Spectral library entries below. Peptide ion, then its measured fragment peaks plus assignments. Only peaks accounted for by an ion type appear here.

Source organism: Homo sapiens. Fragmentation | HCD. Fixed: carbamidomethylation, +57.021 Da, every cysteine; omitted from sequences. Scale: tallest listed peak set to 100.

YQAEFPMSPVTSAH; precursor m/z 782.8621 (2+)
110.07 <3.8%> [imm H]
120.08 <8.7%> [imm F]
136.08 <65.8%> [imm Y]
156.08 <11.2%> [y1]
200.10 <6.5%> [internal QA]
201.09 <5.9%> [internal AE]
227.11 <4.7%> [y2]
275.10 <22.2%> [b2-NH3]
277.12 <4.4%> [internal EF]
292.13 <69.5%> [b2]
311.14 <4.8%> [internal QAE-H2O]
314.15 <7.8%> [y3]
316.13 <6.3%> [internal PMS]
329.15 <7.1%> [internal QAE]
330.15 <4.4%> [internal AEF-H2O]
346.14 <3.7%> [b3-NH3]
348.16 <14.2%> [internal AEF]
363.17 <29.0%> [b3]
415.20 <16.4%> [y4]
456.25 <3.6%> [internal PVTSA]
463.73 <4.0%> [y9++]
464.22 <5.7%> [a4]
475.18 <5.2%> [b4-NH3]
492.21 <15.9%> [b4]
512.25 <4.4%> [internal PMSPV]
537.26 <6.2%> [y10++]
611.32 <35.0%> [y6]
613.30 <5.2%> [internal PMSPVT]
639.28 <4.1%> [b5]
680.34 <2.1%> [y7-H2O]
698.35 <17.7%> [y7]
829.39 <8.4%> [y8]
908.42 <9.9%> [y9-H2O]
926.44 <100.0%> [y9]
1073.51 <27.8%> [y10]
1202.55 <9.2%> [y11]
1255.59 <5.1%> [y12-H2O]
1273.59 <29.4%> [y12]
Chance of being right: 0.99

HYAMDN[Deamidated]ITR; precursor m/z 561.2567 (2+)
110.07 <43.5%> [imm H]
175.12 <4.0%> [y1]
273.14 <47.6%> [a2]
276.17 <100.0%> [y2]
301.13 <56.9%> [b2]
485.19 <4.5%> [b4-H2O]
619.30 <4.7%> [y5]
803.37 <7.5%> [y7-H2O]
821.38 <51.2%> [y7]
846.34 <19.8%> [b7]
984.46 <30.4%> [y8]
Chance of being right: 0.95

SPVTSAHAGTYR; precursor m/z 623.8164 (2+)
157.10 <19.9%> [a2]
175.12 <8.7%> [y1]
185.09 <19.5%> [b2]
266.15 <12.1%> [b3-H2O]
284.16 <17.4%> [b3]
482.24 <59.9%> [y9++]
496.25 <17.6%> [y4]
531.77 <14.5%> [y10++]
567.29 <48.1%> [y5]
580.30 <28.5%> [y11++]
704.35 <88.8%> [y6]
775.39 <52.2%> [y7]
862.42 <72.3%> [y8]
963.47 <100.0%> [y9]
1062.53 <28.1%> [y10]
Chance of being right: 0.99

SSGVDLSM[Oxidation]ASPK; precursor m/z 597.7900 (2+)
129.10 <33.8%> [y1-H2O]
147.08 <18.7%> [a2]
147.11 <4.3%> [y1]
157.06 <11.0%> [b2-H2O]
157.10 <8.2%> [internal GV]
173.13 <8.5%> [internal LS-CO]
175.07 <17.7%> [b2]
201.12 <4.7%> [internal LS]
214.08 <39.2%> [b3-H2O]
232.09 <31.1%> [b3]
244.17 <25.6%> [y2]
272.12 <9.7%> [internal GVD]
303.17 <33.8%> [a4]
331.16 <9.4%> [b4]
331.20 <13.4%> [y3]
359.16 <2.8%> [internal SGVD]
402.24 <3.9%> [y4]
428.18 <4.0%> [b5-H2O]
446.19 <7.5%> [b5]
549.27 <9.3%> [y5]
636.30 <38.0%> [y6]
685.39 <8.3%> [y7-CH4SO]
749.39 <25.4%> [y7]
800.42 <42.9%> [y8-CH4SO]
864.42 <100.0%> [y8]
963.48 <10.0%> [y9]
1020.51 <26.8%> [y10]
Chance of being right: 0.99

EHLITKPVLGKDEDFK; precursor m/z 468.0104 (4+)
129.10 <100.0%> [y1-H2O]
130.09 <15.8%> [y1-NH3]
147.11 <21.5%> [y1]
249.10 <72.8%> [b2-H2O]
267.11 <45.8%> [b2]
294.18 <39.1%> [y2]
310.21 <6.9%> [internal PVL]
360.11 <8.8%> [internal DED]
362.18 <36.1%> [b3-H2O]
380.19 <37.6%> [b3]
414.24 <3.0%> [internal LGKD]
476.25 <8.1%> [y8++]
493.28 <5.0%> [b4]
538.25 <8.4%> [y4]
574.30 <5.5%> [y10++]
576.31 <6.5%> [b5-H2O]
653.28 <16.0%> [y5]
838.39 <18.0%> [y7]
951.48 <18.8%> [y8]
Chance of being right: 0.99